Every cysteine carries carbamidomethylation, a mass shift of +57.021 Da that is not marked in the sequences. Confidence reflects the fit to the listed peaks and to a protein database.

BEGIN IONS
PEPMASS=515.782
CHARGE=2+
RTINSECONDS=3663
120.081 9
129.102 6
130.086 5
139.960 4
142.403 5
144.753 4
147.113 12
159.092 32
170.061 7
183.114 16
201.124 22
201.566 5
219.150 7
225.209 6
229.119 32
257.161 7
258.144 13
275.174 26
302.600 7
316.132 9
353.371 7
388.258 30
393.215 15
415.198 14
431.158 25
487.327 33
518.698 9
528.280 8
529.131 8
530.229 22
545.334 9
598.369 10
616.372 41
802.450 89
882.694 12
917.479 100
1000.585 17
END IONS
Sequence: IDWEVLQK
Conf.: 0.99
Modifications: none; Molecular formula: C48H75N11O14; Monoisotopic mass: 1029.5495 Da; Bonds covered: 7 of 7; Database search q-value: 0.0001; Species: Staphylococcus aureus; Residues whose order the peaks leave open: none
Peak assignments: 147.113 y1+, 275.174 y2+, 388.258 y3+, 487.327 y4+, 616.372 y5+, 802.450 y6+, 917.479 y7+, 229.119 b2+, 415.198 b3+, 129.102 y1-H2O+, 130.086 y1-NH3+, 257.161 y2-H2O+, 258.144 y2-NH3+, 393.215 y6-NH3++, 201.124 a2+, 316.132 int(WE), 431.158 int(DWE), 530.229 int(DWEV), 159.092 immonium W

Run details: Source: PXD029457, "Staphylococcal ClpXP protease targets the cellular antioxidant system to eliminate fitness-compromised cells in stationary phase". The sample comes from Staphylococcus aureus. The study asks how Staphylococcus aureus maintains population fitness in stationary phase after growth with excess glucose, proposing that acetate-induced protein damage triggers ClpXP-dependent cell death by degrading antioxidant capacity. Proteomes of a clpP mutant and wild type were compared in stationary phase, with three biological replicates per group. Proteolysis: trypsin. Data acquired on Orbitrap Fusion Lumos.